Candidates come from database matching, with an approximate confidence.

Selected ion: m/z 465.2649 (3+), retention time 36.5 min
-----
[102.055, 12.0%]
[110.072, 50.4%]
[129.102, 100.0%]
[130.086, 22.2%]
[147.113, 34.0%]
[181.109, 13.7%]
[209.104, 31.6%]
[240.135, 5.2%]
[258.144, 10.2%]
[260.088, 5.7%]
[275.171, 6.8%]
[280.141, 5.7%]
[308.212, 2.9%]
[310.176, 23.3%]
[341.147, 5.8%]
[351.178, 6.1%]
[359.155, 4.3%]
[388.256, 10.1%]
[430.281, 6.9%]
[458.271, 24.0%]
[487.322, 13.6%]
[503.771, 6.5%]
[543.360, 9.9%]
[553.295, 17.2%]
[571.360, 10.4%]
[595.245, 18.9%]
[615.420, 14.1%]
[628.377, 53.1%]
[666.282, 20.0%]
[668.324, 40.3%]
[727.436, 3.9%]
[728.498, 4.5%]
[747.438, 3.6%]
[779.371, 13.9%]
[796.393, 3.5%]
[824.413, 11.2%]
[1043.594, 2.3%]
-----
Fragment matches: y1 +K at 147.113; y2 +Q at 275.171; y3 +L at 388.256; y4 +V at 487.322; y5 +K at 615.420; y5²⁺ at 308.212; y6 +L at 728.498; y9 +DEA at 1043.594; b2 +HA at 209.104; b3 +A at 280.141; b4 +A at 351.178; b6 +DE at 595.245; b7 +A at 666.282; b8 +L at 779.371; b10²⁺ +KV at 503.771; y1-H2O at 129.102; y1-NH3 at 130.086; y2-NH3 at 258.144; a2 at 181.109; imm. E at 102.055; imm. H at 110.072
Possible peptides: {"HAAADEALKVLQK": "firm, 99%"}
Modified residues: none
Calculated monoisotopic mass: 1392.7725 Da
Precursor error: +0.3 ppm
Matched intensity: 64%
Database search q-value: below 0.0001
Organism: Mus musculus

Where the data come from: Source species: Mus musculus. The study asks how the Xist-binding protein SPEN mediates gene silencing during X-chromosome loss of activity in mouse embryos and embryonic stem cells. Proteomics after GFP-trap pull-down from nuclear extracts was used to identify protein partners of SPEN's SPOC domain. Sample details: material: nuclear extract; extract: GFP-trap immunoprecipitate. Protein digestion was performed with trypsin. Instrument: Q Exactive HF-X; fragmentation: HCD.